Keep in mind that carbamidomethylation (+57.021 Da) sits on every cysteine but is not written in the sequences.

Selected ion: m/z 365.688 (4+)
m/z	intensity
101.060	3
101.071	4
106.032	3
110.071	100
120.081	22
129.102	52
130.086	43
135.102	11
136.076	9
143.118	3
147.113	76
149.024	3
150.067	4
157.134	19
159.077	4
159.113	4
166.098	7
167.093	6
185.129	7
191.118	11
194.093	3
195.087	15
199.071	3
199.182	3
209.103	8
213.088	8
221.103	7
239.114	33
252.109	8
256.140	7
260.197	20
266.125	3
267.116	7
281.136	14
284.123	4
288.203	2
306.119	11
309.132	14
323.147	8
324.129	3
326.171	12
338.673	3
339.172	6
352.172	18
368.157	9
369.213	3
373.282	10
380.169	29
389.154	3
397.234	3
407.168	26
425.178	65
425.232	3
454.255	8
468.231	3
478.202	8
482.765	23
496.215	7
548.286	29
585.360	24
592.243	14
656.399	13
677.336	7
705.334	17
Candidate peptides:
- HTEGAGGGHAPDIIK [near certain]
Mods: none; Intensity explained: 68%; Protein match: Urease subunit beta (ureB, P69996); Protein positions: 274-288; Precursor neutral mass: 1458.723 Da; Cleavage: one end was not made by the enzyme; Residues whose order the peaks leave open: H1-T2, P11-D12
Annotation:
101.060	3	n/a
101.071	4	n/a
106.032	3	n/a
110.071	100	Imm-H
120.081	22	n/a
129.102	52	y1-H2O
130.086	43	y1-NH3
135.102	11	n/a
136.076	9	n/a
143.118	3	n/a
147.113	76	y1
149.024	3	n/a
150.067	4	n/a
157.134	19	n/a
159.077	4	n/a
159.113	4	n/a
166.098	7	n/a
167.093	6	GH-CO internal
185.129	7	n/a
191.118	11	n/a
194.093	3	n/a
195.087	15	GH internal
199.071	3	n/a
199.182	3	n/a
209.103	8	HA internal
213.088	8	PD internal
221.103	7	b2-H2O
239.114	33	b2
252.109	8	GGH internal
256.140	7	n/a
260.197	20	y2
266.125	3	GHA internal
267.116	7	n/a
281.136	14	n/a
284.123	4	APD internal
288.203	2	n/a
306.119	11	n/a
309.132	14	GGGH internal
323.147	8	GGHA internal
324.129	3	n/a
326.171	12	PDI internal
338.673	3	n/a
339.172	6	n/a
352.172	18	n/a
368.157	9	b3
369.213	3	n/a
373.282	10	y3
380.169	29	n/a
389.154	3	n/a
397.234	3	y7++
407.168	26	b4-H2O
425.178	65	b4
425.232	3	n/a
454.255	8	y9++
468.231	3	n/a
478.202	8	b5-H2O
482.765	23	y10++
496.215	7	b5
548.286	29	n/a
585.360	24	y5
592.243	14	b7-H2O
656.399	13	y6
677.336	7	n/a
705.334	17	n/a

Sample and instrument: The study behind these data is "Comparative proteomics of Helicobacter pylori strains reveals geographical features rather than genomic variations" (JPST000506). Sample details: organism: Helicobacter pylori. Proteins were proteolysed with trypsin.